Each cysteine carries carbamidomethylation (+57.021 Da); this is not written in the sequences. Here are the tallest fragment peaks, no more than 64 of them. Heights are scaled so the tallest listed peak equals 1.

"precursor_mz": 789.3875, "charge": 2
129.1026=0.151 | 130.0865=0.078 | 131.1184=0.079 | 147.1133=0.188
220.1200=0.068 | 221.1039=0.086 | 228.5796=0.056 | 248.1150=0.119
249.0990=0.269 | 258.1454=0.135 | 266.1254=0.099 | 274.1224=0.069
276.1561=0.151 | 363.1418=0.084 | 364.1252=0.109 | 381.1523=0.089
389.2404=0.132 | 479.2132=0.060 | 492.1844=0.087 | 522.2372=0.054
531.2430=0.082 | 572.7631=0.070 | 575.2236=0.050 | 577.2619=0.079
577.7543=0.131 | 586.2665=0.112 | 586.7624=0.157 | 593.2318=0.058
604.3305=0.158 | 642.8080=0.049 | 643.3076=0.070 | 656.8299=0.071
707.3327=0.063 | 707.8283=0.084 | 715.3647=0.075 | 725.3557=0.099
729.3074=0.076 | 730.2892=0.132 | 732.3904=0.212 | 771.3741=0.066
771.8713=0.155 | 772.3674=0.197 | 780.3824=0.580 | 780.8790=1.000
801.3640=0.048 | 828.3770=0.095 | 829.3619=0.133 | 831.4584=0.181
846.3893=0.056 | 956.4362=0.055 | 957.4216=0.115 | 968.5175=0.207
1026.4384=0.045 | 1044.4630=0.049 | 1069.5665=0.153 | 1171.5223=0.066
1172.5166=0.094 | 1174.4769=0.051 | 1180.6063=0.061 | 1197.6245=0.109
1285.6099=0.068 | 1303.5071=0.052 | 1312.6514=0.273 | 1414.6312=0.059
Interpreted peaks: 129.1026 is y1-H2O; 130.0865 is y1-NH3; 147.1133 is y1; 248.1150 is b2-H2O; 249.0990 is b2-NH3; 258.1454 is y2-H2O; 266.1254 is b2; 276.1561 is y2; 363.1418 is b3-H2O; 364.1252 is b3-NH3; 381.1523 is b3; 389.2404 is y3; 479.2132 is b8-NH3^2; 492.1844 is b4-NH3; 522.2372 is b9-H2O^2; 531.2430 is b9^2; 586.2665 is b10-H2O^2; 586.7624 is b10-NH3^2; 593.2318 is b5-NH3; 604.3305 is y5; 642.8080 is b11-H2O^2; 643.3076 is b11-NH3^2; 656.8299 is y11^2; 707.3327 is b12-H2O^2; 707.8283 is b12-NH3^2; 715.3647 is y6-NH3; 725.3557 is y12^2; 729.3074 is b6-H2O; 730.2892 is b6-NH3; 732.3904 is y6; 780.3824 is precursor-H2O^2; 780.8790 is precursor-NH3^2; 828.3770 is b7-H2O; 829.3619 is b7-NH3; 831.4584 is y7; 846.3893 is b7; 956.4362 is b8-H2O; 957.4216 is b8-NH3; 968.5175 is y8; 1069.5665 is y9; 1171.5223 is b10-H2O; 1172.5166 is b10-NH3; 1180.6063 is y10-NH3; 1197.6245 is y10; 1312.6514 is y11; 1414.6312 is b12-NH3
Likeliest peptide: QHDQTHVQSQLEK (firm)
Chemical formula: C65H104N22O24
Monoisotopic mass: 1576.7594 Da
Share of listed intensity explained: 82%
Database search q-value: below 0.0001
Neutral mass: 1576.760 Da
Order not fixed by the main ion series: none

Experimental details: The biological material was derived from Homo sapiens. Sample details: material: stress granule immunoprecipitate; genotype: FUS P525L; treatment: anti-GFP pull-down (GFP-G3BP1); stress: sodium arsenite 0.5 mM. Proteolysis: trypsin. Acquisition: HCD on Orbitrap Exploris 480.